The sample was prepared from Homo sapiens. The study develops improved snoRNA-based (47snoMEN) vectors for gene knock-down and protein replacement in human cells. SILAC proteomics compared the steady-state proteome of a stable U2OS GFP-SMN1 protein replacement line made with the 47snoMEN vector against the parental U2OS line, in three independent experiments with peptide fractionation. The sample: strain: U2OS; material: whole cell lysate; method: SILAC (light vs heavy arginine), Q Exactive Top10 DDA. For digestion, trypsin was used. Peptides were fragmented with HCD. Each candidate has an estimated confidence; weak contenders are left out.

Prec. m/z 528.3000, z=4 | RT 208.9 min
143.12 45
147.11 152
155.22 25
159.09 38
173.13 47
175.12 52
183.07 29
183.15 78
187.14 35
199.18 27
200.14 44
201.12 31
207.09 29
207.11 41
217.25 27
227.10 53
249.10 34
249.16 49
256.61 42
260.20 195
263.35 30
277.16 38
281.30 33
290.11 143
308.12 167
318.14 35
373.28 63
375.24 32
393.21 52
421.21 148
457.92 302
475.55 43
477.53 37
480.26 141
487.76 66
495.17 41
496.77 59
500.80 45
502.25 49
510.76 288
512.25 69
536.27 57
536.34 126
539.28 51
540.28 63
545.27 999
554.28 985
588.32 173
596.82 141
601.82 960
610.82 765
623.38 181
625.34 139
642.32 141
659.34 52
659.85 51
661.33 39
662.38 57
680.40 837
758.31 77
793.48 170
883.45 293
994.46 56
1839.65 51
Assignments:
147.11,y1
173.13,SL-CO internal
187.14,y3++
201.12,SL internal
249.16,YL-CO internal
256.61,b4-NH3++
260.20,y2
277.16,YL internal
290.11,GSY-H2O internal
308.12,GSY internal
373.28,y3
421.21,LGSY internal
502.25,b8-NH3++
510.76,b8++
536.34,y4
545.27,b9-H2O++
554.28,b9++
601.82,b10-H2O++
610.82,b10++
623.38,y5
642.32,b5
659.34,b11++
662.38,y6-H2O
680.40,y6
793.48,y7
883.45,b7
Possible peptides:
- DRQELLQHSLPLGSYLLK 0.90
Mods: none; Calculated mass: 2109.1582 Da; Explained intensity: 74%; Backbone bonds with an ion: 12 of 17; Source protein: Pleckstrin homology domain-containing family G member 3 (PLEKHG3, A1L390); Location: 209-226; Protein's organism: Homo sapiens; Measured neutral mass: 2109.171 Da